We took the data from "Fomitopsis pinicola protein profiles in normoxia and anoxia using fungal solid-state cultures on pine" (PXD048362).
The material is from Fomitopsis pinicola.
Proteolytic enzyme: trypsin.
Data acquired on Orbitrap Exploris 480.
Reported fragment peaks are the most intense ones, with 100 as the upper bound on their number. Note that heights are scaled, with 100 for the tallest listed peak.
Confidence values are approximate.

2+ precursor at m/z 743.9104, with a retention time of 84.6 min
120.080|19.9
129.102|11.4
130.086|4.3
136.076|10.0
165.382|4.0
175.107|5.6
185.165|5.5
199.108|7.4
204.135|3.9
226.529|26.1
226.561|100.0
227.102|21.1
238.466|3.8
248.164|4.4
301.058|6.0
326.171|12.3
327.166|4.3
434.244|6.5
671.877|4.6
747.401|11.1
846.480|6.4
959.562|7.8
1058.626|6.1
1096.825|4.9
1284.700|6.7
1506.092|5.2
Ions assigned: 129.102: y1-H2O; 130.086: y1-NH3; 175.107: a2; 248.164: y2; 434.244: y3; 747.401: y6; 846.480: y7; 959.562: y8; 1058.626: y9; 1284.700: y11
Proposed sequence: TTPEVIVELAWTK
Confidence: very high
Also possible: -
Elemental formula: C69H111N15O21 | Error: -1.1 ppm | Bonds covered: 7 of 12 | Order not shown by the fragments: P3-E4, E8-A10, T12-K13